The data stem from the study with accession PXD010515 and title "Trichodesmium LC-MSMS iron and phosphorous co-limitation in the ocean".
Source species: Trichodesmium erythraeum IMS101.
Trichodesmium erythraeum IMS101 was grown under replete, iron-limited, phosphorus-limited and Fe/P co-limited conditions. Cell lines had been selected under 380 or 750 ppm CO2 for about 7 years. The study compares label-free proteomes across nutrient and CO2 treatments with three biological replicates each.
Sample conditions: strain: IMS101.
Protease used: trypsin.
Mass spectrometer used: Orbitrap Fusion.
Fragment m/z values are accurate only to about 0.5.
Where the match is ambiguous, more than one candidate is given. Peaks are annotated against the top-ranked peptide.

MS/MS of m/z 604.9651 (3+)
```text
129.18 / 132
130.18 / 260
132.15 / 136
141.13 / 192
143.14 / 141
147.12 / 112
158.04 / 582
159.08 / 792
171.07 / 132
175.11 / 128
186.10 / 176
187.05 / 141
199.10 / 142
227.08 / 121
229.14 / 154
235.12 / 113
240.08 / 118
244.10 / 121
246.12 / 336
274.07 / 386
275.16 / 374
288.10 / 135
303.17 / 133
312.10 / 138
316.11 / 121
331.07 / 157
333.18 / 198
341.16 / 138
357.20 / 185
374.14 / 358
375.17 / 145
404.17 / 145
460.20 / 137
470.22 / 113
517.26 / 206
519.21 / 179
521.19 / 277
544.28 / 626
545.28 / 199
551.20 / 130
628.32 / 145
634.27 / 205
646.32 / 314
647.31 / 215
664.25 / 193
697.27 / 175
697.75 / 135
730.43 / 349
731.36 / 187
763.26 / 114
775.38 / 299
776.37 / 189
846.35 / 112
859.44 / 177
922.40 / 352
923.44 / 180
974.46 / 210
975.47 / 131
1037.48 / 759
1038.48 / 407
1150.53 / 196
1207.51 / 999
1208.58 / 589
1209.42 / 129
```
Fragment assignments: 147.12 y1 +K, 275.16 y2 +K, 404.17 y3 +E, 517.26 y4 +L, 646.32 y5 +E, 775.38 y6 +E, 922.40 y7 +F, 1037.48 y8 +D, 519.21 y8^2, 1150.53 y9 +I, 1207.51 y10 +G, 697.27 y11^2 +W, 186.10 b2 +NA, 333.18 b3 +F, 628.32 y5-18, 316.11 b3-17, 158.04 a2, 159.08 imm(W), 923.44 y7 M+1, 1038.48 y8 M+1, 1208.58 y10 M+1
Rank 1: NAFSWGIDFEELEKK
Conf.: near certain, 99%
Formula: C84H121N19O26 | Precursor mass error: +0.3 ppm | Taxon: Trichodesmium erythraeum | Precursor neutral mass: 1811.873 Da